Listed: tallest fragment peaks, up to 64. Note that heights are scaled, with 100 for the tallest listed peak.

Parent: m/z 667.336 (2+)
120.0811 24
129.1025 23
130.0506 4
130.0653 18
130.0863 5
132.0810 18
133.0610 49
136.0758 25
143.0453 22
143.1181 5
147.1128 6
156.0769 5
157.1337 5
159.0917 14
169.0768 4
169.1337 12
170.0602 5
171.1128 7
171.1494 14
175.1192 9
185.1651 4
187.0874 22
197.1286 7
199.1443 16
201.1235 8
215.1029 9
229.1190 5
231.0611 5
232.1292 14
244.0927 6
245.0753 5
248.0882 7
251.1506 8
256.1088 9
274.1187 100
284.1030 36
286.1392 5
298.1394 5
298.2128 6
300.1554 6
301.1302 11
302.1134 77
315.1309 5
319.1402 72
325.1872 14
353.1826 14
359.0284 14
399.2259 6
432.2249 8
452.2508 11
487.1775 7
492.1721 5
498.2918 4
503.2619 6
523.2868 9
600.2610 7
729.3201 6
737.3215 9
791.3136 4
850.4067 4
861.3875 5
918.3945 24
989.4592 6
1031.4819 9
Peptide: VVVAENFDDIVN (0.90)
Modifications: none
Molecular formula: C59H92N14O21
Theoretical neutral mass: 1332.6561 Da
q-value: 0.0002
Source protein: Protein disulfide-isomerase A3 (Pdia3, P27773)
Protein's organism: Mus musculus
Cleavage: one end was not made by the enzyme
Stretches of unproven order: A4-E5, N6-D9
Fragment matches: Imm-F at 120.0811 | y1 at 133.0610 | a2 at 171.1494 | b2 at 199.1443 | y2-NH3 at 215.1029 | y2 at 232.1292 | b3 at 298.2128 | b5 at 498.2918 | b9 at 989.4592

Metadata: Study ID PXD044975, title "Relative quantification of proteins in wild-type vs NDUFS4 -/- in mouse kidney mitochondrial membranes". Species: Mus musculus. Sample conditions: material: kidney mitochondrial membranes; genotype: wild type; health: healthy; time: age 4-5 weeks. Digestion of the proteins employed trypsin. The peptide ions were fragmented by HCD; the mass spectrometer was Q Exactive HF.